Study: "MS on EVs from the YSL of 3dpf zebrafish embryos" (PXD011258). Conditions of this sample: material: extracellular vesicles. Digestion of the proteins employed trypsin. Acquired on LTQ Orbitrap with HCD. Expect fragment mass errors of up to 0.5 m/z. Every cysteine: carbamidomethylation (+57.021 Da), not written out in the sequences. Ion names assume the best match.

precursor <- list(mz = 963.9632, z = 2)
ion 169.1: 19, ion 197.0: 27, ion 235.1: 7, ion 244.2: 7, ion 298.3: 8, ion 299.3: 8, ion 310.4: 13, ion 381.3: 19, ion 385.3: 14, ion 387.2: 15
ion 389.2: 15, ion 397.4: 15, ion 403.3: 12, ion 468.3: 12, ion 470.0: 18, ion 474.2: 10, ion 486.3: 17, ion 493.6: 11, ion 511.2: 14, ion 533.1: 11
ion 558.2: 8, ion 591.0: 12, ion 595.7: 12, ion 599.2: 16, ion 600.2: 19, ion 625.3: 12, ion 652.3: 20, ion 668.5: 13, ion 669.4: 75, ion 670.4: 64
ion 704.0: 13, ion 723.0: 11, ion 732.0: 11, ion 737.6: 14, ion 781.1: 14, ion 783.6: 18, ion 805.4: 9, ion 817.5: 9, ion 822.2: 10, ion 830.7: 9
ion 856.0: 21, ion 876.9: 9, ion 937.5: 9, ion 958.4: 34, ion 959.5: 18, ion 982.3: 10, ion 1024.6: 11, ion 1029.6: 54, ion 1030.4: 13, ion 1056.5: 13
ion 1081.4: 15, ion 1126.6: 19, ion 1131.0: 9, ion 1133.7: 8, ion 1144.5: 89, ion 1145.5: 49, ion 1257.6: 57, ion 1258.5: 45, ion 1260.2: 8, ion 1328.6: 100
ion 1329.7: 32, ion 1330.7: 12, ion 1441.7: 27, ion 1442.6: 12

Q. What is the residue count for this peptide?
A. Length: 18 residues.

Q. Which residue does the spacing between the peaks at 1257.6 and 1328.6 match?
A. The match is alanine (A): gap 71.0, residue mass 71.0.

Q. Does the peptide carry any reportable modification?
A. The answer is no.

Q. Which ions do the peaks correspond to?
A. 669.4 [y6], 958.4 [y8 +CE], 1029.6 [y9 +A], 1144.5 [y10 +D], 1257.6 [y11 +I], 1328.6 [y12 +A], 1441.7 [y13 +L], 876.9 [y16++ +DPV], 387.2 [b4], 486.3 [b5 +V], 599.2 [b6 +L], 468.3 [b5-H2O], 652.3 [b7-H2O or y6-NH3], 959.5 [y8 isotope], 1030.4 [y9 isotope], 1145.5 [y10 isotope], 1329.7 [y12 isotope], 1442.6 [y13 isotope]

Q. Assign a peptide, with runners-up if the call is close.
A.
#1 SSDPVLAIDACEPPNSVR 0.99

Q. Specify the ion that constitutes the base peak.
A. You are looking at y12 at m/z 1328.6, which corresponds to the last 12 residues (AIDACEPPNSVR), charge 1+.

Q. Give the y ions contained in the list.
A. y6, y8, y9, y10, y11, y12, y13 and y16.